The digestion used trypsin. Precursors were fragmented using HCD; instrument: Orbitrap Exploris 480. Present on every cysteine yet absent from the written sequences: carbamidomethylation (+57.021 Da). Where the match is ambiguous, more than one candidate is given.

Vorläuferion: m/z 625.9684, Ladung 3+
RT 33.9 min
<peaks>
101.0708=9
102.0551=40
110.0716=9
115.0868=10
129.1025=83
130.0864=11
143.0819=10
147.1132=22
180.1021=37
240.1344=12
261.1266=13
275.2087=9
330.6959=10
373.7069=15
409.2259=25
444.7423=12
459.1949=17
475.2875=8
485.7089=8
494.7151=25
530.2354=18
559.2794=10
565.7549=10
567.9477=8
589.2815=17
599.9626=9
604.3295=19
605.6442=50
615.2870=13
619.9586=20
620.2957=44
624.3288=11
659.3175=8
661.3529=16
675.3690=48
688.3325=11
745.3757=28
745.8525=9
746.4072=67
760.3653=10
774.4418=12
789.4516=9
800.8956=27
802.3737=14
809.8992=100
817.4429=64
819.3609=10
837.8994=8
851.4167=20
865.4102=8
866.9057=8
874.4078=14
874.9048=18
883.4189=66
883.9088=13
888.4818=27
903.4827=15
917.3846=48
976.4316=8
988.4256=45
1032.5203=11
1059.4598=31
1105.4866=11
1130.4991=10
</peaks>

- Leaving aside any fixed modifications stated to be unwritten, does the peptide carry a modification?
  No reportable modification.

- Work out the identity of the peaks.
  y1 +K 147.11, y2 +K 275.21, y4 +EA 475.29, y5 +E 604.33, y6 +A 675.37, y7 +A 746.41, y7++ 373.71, y8 +A 817.44, y8++ 409.23, y9 +A 888.48, y9++ 444.74, y14++ 659.32, y18++ 874.41, b3++ +KET 180.10, b5 +AE 559.28, b9 917.38, b9++ 459.19, b10 +A 988.43, b10++ 494.72, b11 +A 1059.46, b11++ 530.24, b12 +A 1130.50, b12++ 565.75, b18++ 865.41, y1-H2O 129.10, y1-NH3 130.09, b2-H2O 240.13, b10-H2O++ 485.71, prec-H2O+++ 619.96, prec-NH3+++ 620.30, internal AA-CO 115.09, internal AA 143.08, imm. E 102.06, y18++ 13C 874.90

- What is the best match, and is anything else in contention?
  KETAEEGGDAAAAAEEAKK - 0.99

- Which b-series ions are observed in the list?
  b3, b5, b9, b10, b11, b12 and b18.

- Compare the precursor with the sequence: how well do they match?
  Theory gives m/z 625.9692; the error is then -1.3 ppm.

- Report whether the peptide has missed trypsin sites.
  2 skipped, after K1 and K18.